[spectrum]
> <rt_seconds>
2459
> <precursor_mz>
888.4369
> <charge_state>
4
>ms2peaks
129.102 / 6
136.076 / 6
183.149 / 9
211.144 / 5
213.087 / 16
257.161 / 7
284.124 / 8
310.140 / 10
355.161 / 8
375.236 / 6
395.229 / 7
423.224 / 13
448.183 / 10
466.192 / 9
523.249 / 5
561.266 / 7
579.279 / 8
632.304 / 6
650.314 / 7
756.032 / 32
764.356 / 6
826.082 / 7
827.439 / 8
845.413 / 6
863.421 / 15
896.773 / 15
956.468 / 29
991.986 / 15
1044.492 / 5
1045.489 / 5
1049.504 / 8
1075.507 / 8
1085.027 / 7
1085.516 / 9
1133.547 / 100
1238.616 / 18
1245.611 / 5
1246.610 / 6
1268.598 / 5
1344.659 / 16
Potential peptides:
1. SGSYALAGGVPDPLPADAPGFVKDYYDYYKTPR | 0.90
Elemental formula: C165H236N38O50
Error: +2.6 ppm
Matched intensity: 87%
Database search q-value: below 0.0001
Source protein: Peptidase S15 (Amuc_1801, B2UN08)
Position in protein: 229-261
Species: Akkermansia muciniphila
Precursor neutral mass: 3549.718 Da
Residues the ladder does not order: S1-A5, P11-D12, P13-L14, P19-D24, Y25-D27, Y28-R33
Peak labels:
136.076: imm(Y)
183.149: int PL-CO
211.144: int PL
213.087: int PD
284.124: int PAD
310.140: int PDP
355.161: int PADA
423.224: int PDPL
448.183: b5-H2O
466.192: b5
561.266: b6-H2O
579.279: b6
632.304: b7-H2O
650.314: b7
756.032: y19+++
764.356: b9
826.082: y21+++
827.439: y6
845.413: b10-H2O
863.421: b10
896.773: y23+++
956.468: y15++
991.986: y16++
1049.504: y17++
1075.507: b12
1085.027: y18++
1133.547: y19++
1238.616: y21++
1268.598: y9
1344.659: y23++

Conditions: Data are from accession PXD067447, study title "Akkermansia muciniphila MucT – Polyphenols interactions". The sample was sourced from Akkermansia muciniphila ATCC BAA-835. Sample details: strain: MucT (ATCC BAA-835); material: cells; medium: basal medium; treatment: vehicle control; time: 12 h. The digestion used trypsin. Run on Orbitrap Exploris 480, fragmented with HCD.